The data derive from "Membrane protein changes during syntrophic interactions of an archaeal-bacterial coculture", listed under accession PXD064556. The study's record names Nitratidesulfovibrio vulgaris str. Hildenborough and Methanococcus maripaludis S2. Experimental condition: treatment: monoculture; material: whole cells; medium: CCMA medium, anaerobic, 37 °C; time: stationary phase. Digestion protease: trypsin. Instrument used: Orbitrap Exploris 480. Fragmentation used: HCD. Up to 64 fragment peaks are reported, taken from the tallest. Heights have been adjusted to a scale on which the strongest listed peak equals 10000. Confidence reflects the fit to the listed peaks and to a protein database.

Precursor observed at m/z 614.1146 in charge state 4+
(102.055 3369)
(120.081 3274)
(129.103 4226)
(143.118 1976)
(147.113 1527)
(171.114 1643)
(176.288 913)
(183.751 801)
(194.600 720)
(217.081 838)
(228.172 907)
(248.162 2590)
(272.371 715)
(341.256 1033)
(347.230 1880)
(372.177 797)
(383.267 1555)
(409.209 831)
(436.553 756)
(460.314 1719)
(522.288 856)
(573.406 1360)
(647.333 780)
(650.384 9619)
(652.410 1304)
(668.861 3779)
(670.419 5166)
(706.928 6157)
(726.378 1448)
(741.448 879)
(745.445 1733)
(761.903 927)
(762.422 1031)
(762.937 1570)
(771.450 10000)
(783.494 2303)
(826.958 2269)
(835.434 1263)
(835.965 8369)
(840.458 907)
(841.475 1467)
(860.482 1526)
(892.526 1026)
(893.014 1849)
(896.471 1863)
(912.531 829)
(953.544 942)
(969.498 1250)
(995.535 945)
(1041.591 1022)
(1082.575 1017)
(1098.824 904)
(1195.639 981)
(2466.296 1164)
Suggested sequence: VKIISEIEEIGRILDGDILVTK 99%
Modified residues: none
Chemical formula: C110H193N27O35
Calculated monoisotopic mass: 2452.4152 Da
Share of listed intensity explained: 69%
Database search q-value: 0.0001
Protein match: Phosphoenolpyruvate synthase (ppsA, Q6LY97)
Location: 352-373
Protein's organism: Methanococcus maripaludis
Precursor neutral mass: 2452.429 Da
Residues the ladder does not order: V1-K2, I4-E6, G11-L14, G16-D17
Labelled peaks: 102.055 [E immonium], 129.103 [y1-H2O], 143.118 [IG-CO internal], 147.113 [y1], 171.114 [IG internal], 217.081 [SE internal], 228.172 [b2], 248.162 [y2], 341.256 [b3], 347.230 [y3], 372.177 [EIE internal], 460.314 [y4], 573.406 [y5], 650.384 [y12(2+)], 652.410 [b6-H2O], 670.419 [b6], 706.928 [y13(2+)], 745.445 [y7], 762.937 [y14-NH3(2+)], 771.450 [y14(2+)], 783.494 [b7], 826.958 [y15-H2O(2+)], 835.965 [y15(2+)], 860.482 [y8], 892.526 [y16(2+)], 912.531 [b8], 1041.591 [b9]